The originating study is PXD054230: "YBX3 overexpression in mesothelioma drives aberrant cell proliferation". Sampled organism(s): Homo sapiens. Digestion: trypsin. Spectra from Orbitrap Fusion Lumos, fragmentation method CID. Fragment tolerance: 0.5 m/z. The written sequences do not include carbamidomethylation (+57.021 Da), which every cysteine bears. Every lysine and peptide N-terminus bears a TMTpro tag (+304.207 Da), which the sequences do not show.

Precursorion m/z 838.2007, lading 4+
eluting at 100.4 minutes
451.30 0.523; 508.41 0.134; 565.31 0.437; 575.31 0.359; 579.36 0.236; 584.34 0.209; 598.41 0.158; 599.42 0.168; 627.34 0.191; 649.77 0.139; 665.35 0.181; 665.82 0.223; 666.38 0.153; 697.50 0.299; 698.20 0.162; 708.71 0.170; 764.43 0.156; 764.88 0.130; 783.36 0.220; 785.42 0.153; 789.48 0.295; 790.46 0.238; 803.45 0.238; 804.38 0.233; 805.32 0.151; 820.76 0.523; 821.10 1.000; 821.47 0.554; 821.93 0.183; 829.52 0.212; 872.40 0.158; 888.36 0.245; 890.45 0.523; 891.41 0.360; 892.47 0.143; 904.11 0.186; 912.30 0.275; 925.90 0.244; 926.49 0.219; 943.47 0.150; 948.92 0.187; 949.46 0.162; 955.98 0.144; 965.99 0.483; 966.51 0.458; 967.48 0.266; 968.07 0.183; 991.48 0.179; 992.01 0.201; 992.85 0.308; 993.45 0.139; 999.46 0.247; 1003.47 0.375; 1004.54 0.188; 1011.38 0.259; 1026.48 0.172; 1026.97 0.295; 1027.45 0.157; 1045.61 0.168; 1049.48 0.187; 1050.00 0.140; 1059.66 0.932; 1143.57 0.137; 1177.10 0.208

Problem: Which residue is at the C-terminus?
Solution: It is arginine (R).

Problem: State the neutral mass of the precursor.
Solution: 3348.774 Da, which is the difference m/z − 1.00728 multiplied by 4.

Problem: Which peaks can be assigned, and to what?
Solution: 820.76 [b12-H2O++], 890.45 [y8], 565.31 [y12+++], 1003.47 [y9], 891.41 [y8 M+1], 575.31 [y5], 789.48 [b5], 803.45 [y7], 829.52 [b12++], 1004.54 [y9 M+1], 1045.61 [b13++], 872.40 [y8-H2O], 785.42 [y7-H2O], 1143.57 [b8]

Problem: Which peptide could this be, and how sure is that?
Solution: GISLNPEQWSQLKEQISDIDDAVR
How sure: 99%

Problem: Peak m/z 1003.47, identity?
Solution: The peak at m/z 1003.47 is assigned to y9, which represents the last 9 residues (ISDIDDAVR), charge 1+.

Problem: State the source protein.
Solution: Activated RNA polymerase II transcriptional coactivator p15 (SUB1, P53999), residues 102 to 125.

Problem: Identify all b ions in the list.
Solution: b5, b8, b12 and b13.

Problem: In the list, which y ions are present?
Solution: y5, y7, y8, y9 and y12.